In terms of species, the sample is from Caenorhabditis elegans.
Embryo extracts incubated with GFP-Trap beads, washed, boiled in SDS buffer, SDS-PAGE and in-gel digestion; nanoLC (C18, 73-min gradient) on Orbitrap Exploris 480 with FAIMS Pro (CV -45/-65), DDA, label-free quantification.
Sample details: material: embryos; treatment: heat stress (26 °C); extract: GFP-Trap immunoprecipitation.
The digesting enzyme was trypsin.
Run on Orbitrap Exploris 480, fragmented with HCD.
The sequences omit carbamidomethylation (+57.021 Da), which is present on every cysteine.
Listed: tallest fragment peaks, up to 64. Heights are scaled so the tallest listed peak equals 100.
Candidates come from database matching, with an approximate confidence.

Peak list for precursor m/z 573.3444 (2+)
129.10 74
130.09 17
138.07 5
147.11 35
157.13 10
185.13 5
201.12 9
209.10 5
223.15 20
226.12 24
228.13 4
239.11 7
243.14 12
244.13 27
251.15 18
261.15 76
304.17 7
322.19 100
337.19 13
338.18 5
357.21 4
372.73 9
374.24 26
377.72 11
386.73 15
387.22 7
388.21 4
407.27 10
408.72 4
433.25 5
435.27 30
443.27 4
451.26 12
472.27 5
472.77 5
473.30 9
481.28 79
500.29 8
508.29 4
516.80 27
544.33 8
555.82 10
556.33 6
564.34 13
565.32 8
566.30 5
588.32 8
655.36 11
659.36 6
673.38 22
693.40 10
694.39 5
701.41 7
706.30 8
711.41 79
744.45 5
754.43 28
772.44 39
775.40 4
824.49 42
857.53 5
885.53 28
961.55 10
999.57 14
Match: LAHIHTVINK
Match probability: 0.99
PTMs: none
Elemental formula: C52H88N16O13
Calculated mass: 1144.6717 Da
Mass error: +2.2 ppm
Organism: Caenorhabditis elegans
Specificity: one end was not made by the enzyme
Order not shown by the fragments: H5-T6
Matched peaks:
| m/z | ion |
|---|---|
| 129.10 | y(1)-18 |
| 130.09 | y(1)-17 |
| 147.11 | y(1) |
| 157.13 | a(2) |
| 185.13 | b(2) |
| 201.12 | int TV |
| 209.10 | int AH |
| 223.15 | int HI-28 |
| 228.13 | int IN |
| 239.11 | int HT |
| 243.14 | y(2)-18 |
| 244.13 | y(2)-17 |
| 251.15 | int HI |
| 261.15 | y(2) |
| 304.17 | b(3)-18 |
| 322.19 | b(3) |
| 337.19 | b(6)^2+ |
| 338.18 | int HTV |
| 357.21 | y(3)-17 |
| 374.24 | y(3) |
| 377.72 | b(7)-18^2+ |
| 386.73 | b(7)^2+ |
| 388.21 | int HIH |
| 407.27 | a(4) |
| 435.27 | b(4) |
| 443.27 | b(8)^2+ |
| 451.26 | int IHTV |
| 472.27 | y(8)-18^2+ |
| 472.77 | y(8)-18^2+ 13C |
| 473.30 | y(4) |
| 481.28 | y(8)^2+ |
| 500.29 | b(9)^2+ |
| 508.29 | y(9)-17^2+ |
| 516.80 | y(9)^2+ |
| 564.34 | precursor-18^2+ |
| 655.36 | b(6)-18 |
| 673.38 | b(6) |
| 693.40 | y(6)-18 |
| 694.39 | y(6)-17 |
| 711.41 | y(6) |
| 744.45 | a(7) |
| 754.43 | b(7)-18 |
| 772.44 | b(7) |
| 824.49 | y(7) |
| 857.53 | a(8) |
| 885.53 | b(8) |
| 961.55 | y(8) |
| 999.57 | b(9) |